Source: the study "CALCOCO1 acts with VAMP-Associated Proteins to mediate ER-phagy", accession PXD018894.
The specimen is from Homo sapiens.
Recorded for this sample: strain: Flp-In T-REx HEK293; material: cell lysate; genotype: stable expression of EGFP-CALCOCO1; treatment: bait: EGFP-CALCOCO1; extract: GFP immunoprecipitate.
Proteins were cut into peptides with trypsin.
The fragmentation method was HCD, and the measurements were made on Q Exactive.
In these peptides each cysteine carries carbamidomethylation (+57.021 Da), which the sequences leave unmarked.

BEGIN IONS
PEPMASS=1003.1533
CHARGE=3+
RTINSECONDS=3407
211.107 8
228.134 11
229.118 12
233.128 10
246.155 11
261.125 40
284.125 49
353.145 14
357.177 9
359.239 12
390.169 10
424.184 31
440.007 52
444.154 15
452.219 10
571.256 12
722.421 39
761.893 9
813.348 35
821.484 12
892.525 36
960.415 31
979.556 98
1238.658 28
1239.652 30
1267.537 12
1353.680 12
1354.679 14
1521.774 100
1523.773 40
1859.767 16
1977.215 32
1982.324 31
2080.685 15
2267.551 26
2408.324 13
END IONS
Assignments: 246.155 [y2] | 359.239 [y3] | 722.421 [y6] | 821.484 [y7] | 892.525 [y8] | 979.556 [y9] | 1238.658 [y11] | 1353.680 [y12] | 1521.774 [y14] | 261.125 [b2] | 390.169 [b3] | 813.348 [b6] | 960.415 [b7] | 233.128 [a2] | 211.107 [internal-VE-H2O] | 228.134 [internal-VQ] | 229.118 [internal-VE] | 284.125 [internal-PAD] | 357.177 [internal-EVQ] | 424.184 [internal-PYY] | 444.154 [internal-PADC] | 571.256 [internal-PYYF] | 1239.652 [y11 iso1] | 1354.679 [y12 iso1]
First choice: LM[Oxidation]EPYYFVEVQAPADCVSAVYTVLAR (confidence 0.99)
Elemental formula: C137H207N31O41S2
Calculated mass: 3006.4507 Da
Error: -4.2 ppm
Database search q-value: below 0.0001
From protein: 116 kDa U5 small nuclear ribonucleoprotein component (EFTUD2, Q15029)
Location: 827-852